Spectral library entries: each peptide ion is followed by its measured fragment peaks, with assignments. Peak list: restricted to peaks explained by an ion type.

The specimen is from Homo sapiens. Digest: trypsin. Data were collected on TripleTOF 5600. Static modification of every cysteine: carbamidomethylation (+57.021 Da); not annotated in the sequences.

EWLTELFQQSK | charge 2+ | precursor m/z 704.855
86.096 59 imm(L/I)
120.078 32 imm(F)
129.102 37 y1-H2O
234.145 26 y2
288.135 56 a2
298.117 47 b2-H2O
316.126 45 b2
344.185 52 y3-H2O
345.177 40 y3-NH3
362.204 48 y3
404.192 25 internal FQQ
473.241 36 y4-NH3
490.255 44 y4
512.243 29 b4-H2O
637.320 40 y5
861.449 25 y7-H2O
879.456 30 y7
980.518 100 y8
1093.569 55 y9
How sure: 0.99